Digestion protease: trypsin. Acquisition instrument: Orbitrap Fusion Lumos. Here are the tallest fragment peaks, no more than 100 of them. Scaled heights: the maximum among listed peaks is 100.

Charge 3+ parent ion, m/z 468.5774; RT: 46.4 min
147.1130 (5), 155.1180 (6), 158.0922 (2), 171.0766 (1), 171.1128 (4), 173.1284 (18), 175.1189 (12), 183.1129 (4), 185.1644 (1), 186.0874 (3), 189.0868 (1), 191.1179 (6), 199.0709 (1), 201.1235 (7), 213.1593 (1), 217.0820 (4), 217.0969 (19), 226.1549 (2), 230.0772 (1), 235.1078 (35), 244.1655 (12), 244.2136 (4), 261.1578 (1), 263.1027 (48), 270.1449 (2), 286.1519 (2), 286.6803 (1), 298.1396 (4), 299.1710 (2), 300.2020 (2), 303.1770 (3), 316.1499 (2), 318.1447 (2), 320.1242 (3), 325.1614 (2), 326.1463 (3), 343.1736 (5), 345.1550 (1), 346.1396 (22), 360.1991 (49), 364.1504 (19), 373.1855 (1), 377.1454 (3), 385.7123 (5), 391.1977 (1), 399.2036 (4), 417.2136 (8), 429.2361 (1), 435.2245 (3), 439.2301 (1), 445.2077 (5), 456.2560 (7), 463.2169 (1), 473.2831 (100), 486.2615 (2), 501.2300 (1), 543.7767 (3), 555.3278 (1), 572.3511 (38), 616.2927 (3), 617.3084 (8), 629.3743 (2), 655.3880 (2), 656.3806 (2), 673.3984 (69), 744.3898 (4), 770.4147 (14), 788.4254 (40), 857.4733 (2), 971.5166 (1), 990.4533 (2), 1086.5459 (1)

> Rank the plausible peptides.
AVFDNLKNEEPK - 0.99

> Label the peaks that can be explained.
b(7) (788.4254), b(7)-H2O (770.4147), y(2) (244.1655), y(10)++ (617.3084), b(7)-H2O++ (385.7123), y(1) (147.1130), y(6) (744.3898), b(2) (171.1128), y(5) (616.2927), y(9)++ (543.7767), y(2)-H2O (226.1549), y(8)++ (486.2615), y(7) (857.4733), y(9) (1086.5459), y(8) (971.5166), y(7)++ (429.2361)

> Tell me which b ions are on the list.
b2 and b7.

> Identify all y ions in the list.
y1, y2, y5, y6, y7, y8, y9 and y10.